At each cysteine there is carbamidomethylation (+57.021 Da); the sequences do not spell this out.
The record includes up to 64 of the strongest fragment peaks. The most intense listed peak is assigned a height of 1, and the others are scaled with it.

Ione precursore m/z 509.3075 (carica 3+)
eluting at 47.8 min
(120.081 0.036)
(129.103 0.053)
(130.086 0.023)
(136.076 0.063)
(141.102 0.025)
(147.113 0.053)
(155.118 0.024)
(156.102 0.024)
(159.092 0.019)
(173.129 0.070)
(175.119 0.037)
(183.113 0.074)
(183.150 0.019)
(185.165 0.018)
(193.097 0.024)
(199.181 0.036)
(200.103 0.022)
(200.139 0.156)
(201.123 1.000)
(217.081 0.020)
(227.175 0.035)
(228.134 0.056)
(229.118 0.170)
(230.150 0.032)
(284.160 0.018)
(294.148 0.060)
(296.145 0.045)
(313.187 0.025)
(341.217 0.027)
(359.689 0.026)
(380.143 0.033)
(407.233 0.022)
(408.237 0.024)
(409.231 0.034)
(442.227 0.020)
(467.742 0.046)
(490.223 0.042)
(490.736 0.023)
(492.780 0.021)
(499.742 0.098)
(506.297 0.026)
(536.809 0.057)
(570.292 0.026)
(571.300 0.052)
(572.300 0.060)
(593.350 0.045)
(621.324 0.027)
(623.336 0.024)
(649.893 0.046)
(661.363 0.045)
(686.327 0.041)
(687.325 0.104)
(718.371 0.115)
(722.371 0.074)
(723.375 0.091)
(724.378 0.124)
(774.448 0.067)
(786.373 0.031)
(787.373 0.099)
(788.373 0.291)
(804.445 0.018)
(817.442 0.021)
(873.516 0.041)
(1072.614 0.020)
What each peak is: y1 +R at 175.119 | y5 at 661.363 | y6 +I at 774.448 | y7 +V at 873.516 | y9 +AQ at 1072.614 | y9++ at 536.809 | y10++ +L at 593.350 | y11++ +L at 649.893 | b2 +NL at 228.134 | b3 +L at 341.217 | y8-NH3++ at 492.780 | a2 at 200.139
Assignment: NLLLAQVIEQTKR
Match confidence: 90%
Chemical formula: C67H120N20O20
Monoisotopic mass: 1524.8988 Da
Precursor error: +1.2 ppm
Bond coverage: 7 of 12

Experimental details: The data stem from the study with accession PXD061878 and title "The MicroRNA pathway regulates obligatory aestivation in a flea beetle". In terms of species, the sample is from Psylliodes chrysocephalus. Proteolysis was carried out with trypsin. For these measurements the instrument was Q Exactive and fragmentation was done by HCD.